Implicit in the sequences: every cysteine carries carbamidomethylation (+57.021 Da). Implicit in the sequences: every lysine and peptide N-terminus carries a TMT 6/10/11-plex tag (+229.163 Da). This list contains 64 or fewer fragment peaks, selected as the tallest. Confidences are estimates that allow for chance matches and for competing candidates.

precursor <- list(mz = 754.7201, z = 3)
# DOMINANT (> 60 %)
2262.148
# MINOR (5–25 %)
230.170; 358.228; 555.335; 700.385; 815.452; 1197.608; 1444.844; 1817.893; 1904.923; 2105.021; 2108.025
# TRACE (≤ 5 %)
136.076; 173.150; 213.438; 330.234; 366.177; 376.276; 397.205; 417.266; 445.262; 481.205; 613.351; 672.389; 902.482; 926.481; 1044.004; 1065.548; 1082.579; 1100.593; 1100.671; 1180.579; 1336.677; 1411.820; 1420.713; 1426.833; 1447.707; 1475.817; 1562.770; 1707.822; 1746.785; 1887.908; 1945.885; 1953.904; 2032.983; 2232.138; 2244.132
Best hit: not identified
Precursor neutral mass: 2261.138 Da

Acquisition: The sample comes from Homo sapiens. Recorded for this sample: material: esophageal biopsy; multiplexed: Barrett's esophagus, paired adjacent normal and non-Barrett's control biopsies. Digestion of the proteins employed trypsin. Recorded on Q Exactive HF-X. Multiply charged fragments may be listed at their singly charged m/z, since the data were charge-deconvoluted.